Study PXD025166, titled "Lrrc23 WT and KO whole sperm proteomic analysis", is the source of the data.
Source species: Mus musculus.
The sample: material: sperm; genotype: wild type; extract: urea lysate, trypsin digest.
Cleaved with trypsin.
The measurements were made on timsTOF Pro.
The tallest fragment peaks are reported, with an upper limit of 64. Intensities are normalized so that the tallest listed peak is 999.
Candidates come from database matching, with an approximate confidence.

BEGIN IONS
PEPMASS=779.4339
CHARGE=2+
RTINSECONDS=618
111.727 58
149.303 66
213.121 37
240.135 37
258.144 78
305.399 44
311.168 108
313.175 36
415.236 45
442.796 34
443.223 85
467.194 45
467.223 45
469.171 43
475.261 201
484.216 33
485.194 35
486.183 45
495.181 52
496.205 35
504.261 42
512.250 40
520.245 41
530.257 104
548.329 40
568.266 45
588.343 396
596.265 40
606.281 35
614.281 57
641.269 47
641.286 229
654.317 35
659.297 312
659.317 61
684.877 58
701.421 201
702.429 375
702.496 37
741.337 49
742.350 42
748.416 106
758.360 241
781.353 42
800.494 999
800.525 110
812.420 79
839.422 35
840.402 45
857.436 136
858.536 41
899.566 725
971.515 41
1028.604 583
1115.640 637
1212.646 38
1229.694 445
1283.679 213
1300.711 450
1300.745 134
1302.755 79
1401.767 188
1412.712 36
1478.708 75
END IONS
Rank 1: (+57.02)-VTANSEVVIITAGAR
Chance of being right: 80%
Assigned peaks:
800.494 → y8
899.566 → y9
1115.640 → y11
1028.604 → y10
1300.711 → y13
1229.694 → y12
588.343 → y6
659.297 → b6
758.360 → b7
641.286 → b6-H2O
1283.679 → y13-NH3
475.261 → y5
701.421 → y7
1401.767 → y14
857.436 → b8
311.168 → b3-H2O
530.257 → b5
443.223 → b4
258.144 → b2
741.337 → b7-NH3
840.402 → b8-NH3
512.250 → b5-H2O
1212.646 → y12-NH3
240.135 → b2-H2O
839.422 → b8-H2O